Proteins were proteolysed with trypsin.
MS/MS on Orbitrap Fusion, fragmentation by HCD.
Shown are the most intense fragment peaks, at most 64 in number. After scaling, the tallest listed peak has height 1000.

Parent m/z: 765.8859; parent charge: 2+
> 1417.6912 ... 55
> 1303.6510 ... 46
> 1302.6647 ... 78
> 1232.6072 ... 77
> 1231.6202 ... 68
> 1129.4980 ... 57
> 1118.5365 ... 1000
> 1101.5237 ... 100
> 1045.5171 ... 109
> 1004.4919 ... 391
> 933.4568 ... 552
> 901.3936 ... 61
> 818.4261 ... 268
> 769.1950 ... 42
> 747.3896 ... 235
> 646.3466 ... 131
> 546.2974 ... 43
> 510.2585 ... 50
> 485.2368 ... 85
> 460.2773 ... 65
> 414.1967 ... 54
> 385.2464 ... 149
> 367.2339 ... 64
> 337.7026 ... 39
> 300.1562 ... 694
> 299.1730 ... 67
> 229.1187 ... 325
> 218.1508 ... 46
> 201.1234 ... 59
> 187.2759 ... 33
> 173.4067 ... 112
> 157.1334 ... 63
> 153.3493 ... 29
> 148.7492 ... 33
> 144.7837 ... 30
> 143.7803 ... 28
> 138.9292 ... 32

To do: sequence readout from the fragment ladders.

Charge 2+ and m/z 765.8859 put the neutral mass of the precursor at 1529.757 Da.

With water plus a proton (19.018) as the starting point, the y ladder from the C-terminus reads:
y2 218.1508: +199.1330 = a gap that fits A + K (order open)
y4 460.2773: +242.1265 = a gap that fits E + L/I, or K + N (order open)
y ion 646.3466: +186.0693 = a gap that fits W, or A + D, or E + G (order open)
y ion 747.3896: +101.0430 = T
y ion 818.4261: +71.0365 = A
y ion 933.4568: +115.0307 = D
y ion 1004.4919: +71.0351 = A
y ion 1118.5365: +114.0446 = N
y ion 1231.6202: +113.0837 = L/I
y ion 1302.6647: +71.0445 = A
y ion 1417.6912: +115.0265 = D
MH+ minus the last y ion: 113.07 = L/I

Stepping through the b ions from the N-terminus, beginning from a proton (1.007):
b2 229.1187: +228.1114 = a gap that fits D + L/I, or E + V, or M + P (order open)
b3 300.1562: +71.0375 = A

Reading, N- to C-terminus: LDALNADAT[186.0693][242.1265][199.1330] (unresolved stretches are given as masses). I and L are not distinguished.

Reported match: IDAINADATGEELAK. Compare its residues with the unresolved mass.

The gap of 186.0693 is GE, calculated 186.064.
The gap of 242.1265 is EL, calculated 242.127.
The gap of 199.1330 is AK, calculated 199.132.
Total: 1529.757 Da calculated, 1529.757 Da from the precursor.

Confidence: confident, 99%
Labelled peaks: [(1118.5365, "y11"), (300.1562, "b3"), (933.4568, "y9"), (1004.4919, "y10"), (229.1187, "b2"), (818.4261, "y8"), (747.3896, "y7"), (646.3466, "y6"), (1302.6647, "y13"), (1231.6202, "y12"), (299.1730, "int. AIN"), (460.2773, "y4"), (201.1234, "a2"), (1417.6912, "y14"), (414.1967, "int. DAIN"), (510.2585, "b5-NH3"), (218.1508, "y2")]